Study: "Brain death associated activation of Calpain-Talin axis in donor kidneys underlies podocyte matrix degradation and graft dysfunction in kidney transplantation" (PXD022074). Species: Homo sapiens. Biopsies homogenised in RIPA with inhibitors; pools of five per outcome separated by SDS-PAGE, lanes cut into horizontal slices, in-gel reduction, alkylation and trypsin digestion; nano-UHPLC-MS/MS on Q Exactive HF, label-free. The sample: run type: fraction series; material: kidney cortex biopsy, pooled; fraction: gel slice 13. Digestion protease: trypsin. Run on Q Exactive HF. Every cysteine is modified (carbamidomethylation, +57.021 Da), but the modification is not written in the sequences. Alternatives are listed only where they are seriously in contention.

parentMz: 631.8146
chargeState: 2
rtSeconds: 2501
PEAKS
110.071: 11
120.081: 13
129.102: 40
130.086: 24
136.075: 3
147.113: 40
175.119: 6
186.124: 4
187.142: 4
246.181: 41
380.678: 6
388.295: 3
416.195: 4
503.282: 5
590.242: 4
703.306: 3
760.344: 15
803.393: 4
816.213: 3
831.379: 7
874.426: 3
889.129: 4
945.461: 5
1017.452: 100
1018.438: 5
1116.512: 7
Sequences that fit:
* [+42.0106]-RMMEVAAADVK, 0.50
Measured neutral mass: 1261.615 Da
Peak annotations: 129.10: y1-H2O+, 130.09: y1-NH3+, 147.11: y1+, 246.18: y2+, 380.68: b6++, 416.20: b7++, 503.28: y5+, 590.24: b4+, 760.34: b6+, 803.39: a7+, 831.38: b7+, 1017.45: b9+, 1116.51: b10+